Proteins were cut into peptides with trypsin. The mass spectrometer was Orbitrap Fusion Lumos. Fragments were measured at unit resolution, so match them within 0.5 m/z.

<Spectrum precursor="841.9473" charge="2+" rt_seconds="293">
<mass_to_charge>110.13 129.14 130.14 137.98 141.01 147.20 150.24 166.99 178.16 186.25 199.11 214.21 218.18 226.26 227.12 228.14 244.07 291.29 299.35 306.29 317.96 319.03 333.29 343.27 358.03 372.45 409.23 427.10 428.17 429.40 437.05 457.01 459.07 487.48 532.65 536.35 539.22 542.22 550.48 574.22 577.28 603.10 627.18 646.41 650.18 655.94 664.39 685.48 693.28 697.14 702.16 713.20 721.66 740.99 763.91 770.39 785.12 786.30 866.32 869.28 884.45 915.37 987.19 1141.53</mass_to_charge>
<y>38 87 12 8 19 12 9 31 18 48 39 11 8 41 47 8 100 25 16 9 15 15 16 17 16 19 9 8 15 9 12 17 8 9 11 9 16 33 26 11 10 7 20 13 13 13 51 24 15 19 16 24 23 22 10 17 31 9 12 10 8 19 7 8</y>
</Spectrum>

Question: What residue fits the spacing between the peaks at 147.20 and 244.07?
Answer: The match is proline (P): gap 96.87, residue mass 97.05.

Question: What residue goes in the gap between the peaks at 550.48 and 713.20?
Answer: The match is tyrosine (Y): gap 162.72, residue mass 163.06.

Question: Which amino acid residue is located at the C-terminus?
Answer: Residue: lysine (K).

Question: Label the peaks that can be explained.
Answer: 244.07 [y2] | 129.14 [y1-H2O] | 664.39 [y12^2] | 227.12 [b2] | 226.26 [y2-H2O] | 199.11 [a2] | 110.13 [H immonium] | 542.22 [y5] | 785.12 [y14^2] | 550.48 [b5] | 713.20 [b6] | 372.45 [y3] | 147.20 [y1] | 866.32 [b8-H2O] | 1141.53 [b10] | 884.45 [b8]

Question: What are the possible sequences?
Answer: IIEGHYNGEQLGKPK, probability 0.99

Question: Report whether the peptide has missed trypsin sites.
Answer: No missed cleavages.